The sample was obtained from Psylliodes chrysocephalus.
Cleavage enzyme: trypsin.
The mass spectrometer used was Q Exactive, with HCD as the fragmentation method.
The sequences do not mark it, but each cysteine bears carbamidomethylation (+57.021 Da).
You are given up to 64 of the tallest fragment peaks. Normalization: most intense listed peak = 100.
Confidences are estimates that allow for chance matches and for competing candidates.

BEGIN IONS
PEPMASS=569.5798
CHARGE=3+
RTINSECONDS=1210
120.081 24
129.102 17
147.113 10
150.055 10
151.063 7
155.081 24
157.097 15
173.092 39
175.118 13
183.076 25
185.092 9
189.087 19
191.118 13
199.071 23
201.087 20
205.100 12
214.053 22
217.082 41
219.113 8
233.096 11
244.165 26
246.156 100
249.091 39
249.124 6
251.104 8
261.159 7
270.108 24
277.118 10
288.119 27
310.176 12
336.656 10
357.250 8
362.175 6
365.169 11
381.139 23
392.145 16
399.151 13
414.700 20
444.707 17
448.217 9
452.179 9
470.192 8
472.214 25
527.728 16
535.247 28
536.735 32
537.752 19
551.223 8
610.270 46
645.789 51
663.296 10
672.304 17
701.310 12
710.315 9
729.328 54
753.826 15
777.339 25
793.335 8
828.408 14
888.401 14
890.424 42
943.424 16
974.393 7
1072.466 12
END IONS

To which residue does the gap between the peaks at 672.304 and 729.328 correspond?
With a residue mass of 57.021, glycine (G) matches the gap of 57.024.

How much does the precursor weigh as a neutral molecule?
A neutral mass of 1705.718 Da follows from (m/z − 1.00728) × 3.

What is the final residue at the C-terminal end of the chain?
Residue: arginine (R).

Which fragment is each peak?
* 175.118 = y1 +R
* 246.156 = y2 +A
* 448.217 = y4 +SD
* 535.247 = y5 +S
* 672.304 = y6 +H
* 336.656 = y6^2
* 729.328 = y7 +G
* 365.169 = y7^2
* 414.700 = y8^2 +V
* 943.424 = y9 +D
* 472.214 = y9^2
* 1072.466 = y10 +E
* 536.735 = y10^2
* 610.270 = y11^2 +F
* 645.789 = y12^2 +A
* 710.315 = y13^2 +E
* 753.826 = y14^2 +S
* 201.087 = b2 +EA
* 288.119 = b3 +S
* 527.728 = y10-H2O^2
* 701.310 = y13-H2O^2
* 183.076 = b2-H2O
* 270.108 = b3-H2O
* 399.151 = b4-H2O
* 470.192 = b5-H2O
* 173.092 = a2
* 129.102 = internal-VG-CO
* 157.097 = internal-VG
* 189.087 = internal-SE-CO
* 191.118 = internal-AF-CO
* 199.071 = internal-SE-H2O
* 217.082 = internal-SE
* 219.113 = internal-AF
* 249.124 = internal-FE-CO
* 277.118 = internal-FE
* 392.145 = internal-FED
* 120.081 = imm(F)

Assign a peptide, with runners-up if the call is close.
EASEAFEDVGHSSDAR
Confidence in the match: 99%

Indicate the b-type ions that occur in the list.
b2 and b3.